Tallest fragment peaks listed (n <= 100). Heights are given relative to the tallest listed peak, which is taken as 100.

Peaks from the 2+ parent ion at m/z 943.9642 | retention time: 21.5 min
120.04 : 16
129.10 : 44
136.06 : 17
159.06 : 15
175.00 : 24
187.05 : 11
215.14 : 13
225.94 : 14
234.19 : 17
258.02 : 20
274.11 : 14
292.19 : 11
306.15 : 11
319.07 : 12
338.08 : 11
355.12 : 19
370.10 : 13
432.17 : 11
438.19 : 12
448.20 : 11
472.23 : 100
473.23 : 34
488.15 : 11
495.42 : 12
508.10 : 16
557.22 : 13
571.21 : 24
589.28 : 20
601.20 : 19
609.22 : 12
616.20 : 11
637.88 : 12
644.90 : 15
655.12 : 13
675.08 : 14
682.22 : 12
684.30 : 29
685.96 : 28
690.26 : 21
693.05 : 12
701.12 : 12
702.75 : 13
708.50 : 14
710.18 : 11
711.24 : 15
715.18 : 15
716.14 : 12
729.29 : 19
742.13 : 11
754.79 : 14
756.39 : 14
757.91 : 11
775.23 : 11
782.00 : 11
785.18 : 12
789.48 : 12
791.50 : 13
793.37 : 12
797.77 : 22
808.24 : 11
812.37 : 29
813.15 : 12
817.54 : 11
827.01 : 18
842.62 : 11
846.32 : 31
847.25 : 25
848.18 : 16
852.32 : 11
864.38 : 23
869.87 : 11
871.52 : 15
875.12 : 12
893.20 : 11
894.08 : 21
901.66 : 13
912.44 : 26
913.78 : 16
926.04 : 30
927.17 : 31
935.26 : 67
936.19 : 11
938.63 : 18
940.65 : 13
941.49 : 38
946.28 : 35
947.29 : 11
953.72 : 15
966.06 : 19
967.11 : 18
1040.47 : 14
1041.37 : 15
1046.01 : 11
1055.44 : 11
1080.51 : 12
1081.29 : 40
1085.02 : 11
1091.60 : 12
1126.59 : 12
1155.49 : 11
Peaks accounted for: 175.00 (y1), 274.11 (y2), 472.23 (y4), 571.21 (y5), 684.30 (y6), 812.37 (y7), 941.49 (y8), 1040.47 (y9), 589.28 (y10^2+), 711.24 (y12^2+), 159.06 (b2), 710.18 (b7), 946.28 (b9), 935.26 (p-H2O^2+), 136.06 (imm(Y)), 473.23 (y4 iso1), 947.29 (b9 iso1)
Proposed peptide: TGSGYEDHVEQLVPTVR - 99%
PTMs: none; Theoretical neutral mass: 1885.9170 Da; Matched intensity: 28%; Bonds covered: 11 of 16; Stretches of unproven order: T1-G2, S3-Y5, E6-D7, P14-T15

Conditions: The study's record names Drosophila melanogaster and Homo sapiens. The sample: strain: S2. Digestion of the proteins employed trypsin. Spectra were acquired on Orbitrap Fusion. MS2 resolution: low (0.5 m/z tolerance).